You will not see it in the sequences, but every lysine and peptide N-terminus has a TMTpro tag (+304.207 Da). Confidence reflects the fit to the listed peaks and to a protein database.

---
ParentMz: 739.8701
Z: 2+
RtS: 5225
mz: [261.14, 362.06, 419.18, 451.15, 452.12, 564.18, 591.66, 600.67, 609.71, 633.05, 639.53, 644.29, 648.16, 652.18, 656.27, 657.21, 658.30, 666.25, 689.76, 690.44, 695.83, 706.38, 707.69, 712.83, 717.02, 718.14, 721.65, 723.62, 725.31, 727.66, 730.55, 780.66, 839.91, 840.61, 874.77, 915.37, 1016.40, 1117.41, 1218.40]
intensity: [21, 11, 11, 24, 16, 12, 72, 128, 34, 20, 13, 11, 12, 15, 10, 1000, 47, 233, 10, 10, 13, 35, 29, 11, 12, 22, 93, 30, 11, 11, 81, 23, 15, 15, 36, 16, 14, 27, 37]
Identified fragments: 261.14 y2, 362.06 y3, 730.55 precursor-H2O++, 915.37 b6, 1016.40 b7, 1117.41 b8, 1218.40 b9
Candidate peptides:
* FAGGDYTTTIE (0.90)
PTMs: only the fixed ones
Chemical formula: C60[13C]7H100N12[15N]2O23
Calculated mass: 1477.7261 Da
Bonds covered: 4 of 10
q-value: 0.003
Order taken from the database: F1-Y6, I10-E11

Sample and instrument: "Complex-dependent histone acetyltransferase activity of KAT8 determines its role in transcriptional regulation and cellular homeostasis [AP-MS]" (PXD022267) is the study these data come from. The sample comes from Homo sapiens. Sample conditions: strain: THP-1; material: cells, anti-FLAG immunoprecipitate; treatment: anti-FLAG pull-down; mixed bait: parental, FLAG-KANSL2, FLAG-KANSL3, FLAG-KAT8. Digestion protease: trypsin. Instrument: Orbitrap Fusion Lumos (fragmentation by CID). Fragment tolerance: 0.5 m/z.